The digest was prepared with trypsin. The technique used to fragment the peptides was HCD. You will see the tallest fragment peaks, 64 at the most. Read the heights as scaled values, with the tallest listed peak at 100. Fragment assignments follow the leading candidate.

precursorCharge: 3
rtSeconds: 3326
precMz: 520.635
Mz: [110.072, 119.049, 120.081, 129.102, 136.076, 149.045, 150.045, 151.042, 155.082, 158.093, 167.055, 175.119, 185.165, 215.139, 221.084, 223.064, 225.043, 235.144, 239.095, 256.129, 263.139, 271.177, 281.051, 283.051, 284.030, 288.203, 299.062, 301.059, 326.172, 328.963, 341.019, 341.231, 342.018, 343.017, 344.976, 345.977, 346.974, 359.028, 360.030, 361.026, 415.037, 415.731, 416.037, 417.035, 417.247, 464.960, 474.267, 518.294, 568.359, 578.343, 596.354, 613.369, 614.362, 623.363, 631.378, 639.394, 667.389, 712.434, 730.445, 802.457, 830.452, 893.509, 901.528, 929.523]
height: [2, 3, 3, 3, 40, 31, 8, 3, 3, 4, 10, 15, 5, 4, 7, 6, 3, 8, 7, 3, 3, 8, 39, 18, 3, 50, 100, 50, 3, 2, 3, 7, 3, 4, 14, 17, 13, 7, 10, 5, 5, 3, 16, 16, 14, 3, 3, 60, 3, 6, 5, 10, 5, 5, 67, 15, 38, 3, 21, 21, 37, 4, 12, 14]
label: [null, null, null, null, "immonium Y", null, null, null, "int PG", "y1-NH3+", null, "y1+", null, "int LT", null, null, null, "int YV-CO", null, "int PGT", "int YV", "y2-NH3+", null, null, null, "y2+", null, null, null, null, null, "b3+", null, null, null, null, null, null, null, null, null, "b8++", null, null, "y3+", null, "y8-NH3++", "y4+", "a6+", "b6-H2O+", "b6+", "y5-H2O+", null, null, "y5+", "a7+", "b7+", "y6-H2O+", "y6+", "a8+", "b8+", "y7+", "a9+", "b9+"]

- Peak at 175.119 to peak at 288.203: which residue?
  Subtraction gives 113.084, which matches the residue mass of leucine or isoleucine (L/I) (113.084).

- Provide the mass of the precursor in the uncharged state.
  1558.883 Da; that is (m/z − 1.00728) times 3.

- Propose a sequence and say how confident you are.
  - ALRPGTAYVLTELR (99%)